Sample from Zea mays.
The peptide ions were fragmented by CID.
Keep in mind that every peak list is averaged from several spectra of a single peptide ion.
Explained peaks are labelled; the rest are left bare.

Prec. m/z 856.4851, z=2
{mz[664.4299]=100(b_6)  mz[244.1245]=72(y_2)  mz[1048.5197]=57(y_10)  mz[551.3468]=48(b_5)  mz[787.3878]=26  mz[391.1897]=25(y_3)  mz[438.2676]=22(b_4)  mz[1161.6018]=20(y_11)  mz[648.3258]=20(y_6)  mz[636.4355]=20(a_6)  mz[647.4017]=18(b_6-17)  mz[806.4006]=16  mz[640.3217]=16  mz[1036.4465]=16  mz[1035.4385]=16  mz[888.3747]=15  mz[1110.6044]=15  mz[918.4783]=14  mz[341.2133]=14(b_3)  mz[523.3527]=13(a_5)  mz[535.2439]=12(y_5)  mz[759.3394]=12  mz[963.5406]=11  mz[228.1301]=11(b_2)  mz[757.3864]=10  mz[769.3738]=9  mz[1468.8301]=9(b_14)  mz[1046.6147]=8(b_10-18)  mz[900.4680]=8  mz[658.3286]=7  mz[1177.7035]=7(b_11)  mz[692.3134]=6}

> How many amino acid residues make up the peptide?
16 amino acid residues.

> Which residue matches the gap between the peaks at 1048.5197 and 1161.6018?
Observed difference: 113.0821. Matching residue: leucine or isoleucine (L/I). Residue mass: 113.0841.

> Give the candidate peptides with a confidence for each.
LNLPILPTTTIGSFPQ
P(correct): 99%

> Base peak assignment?
Peak m/z 664.4299 -> b_6: the first 6 residues (LNLPIL), charge 1+.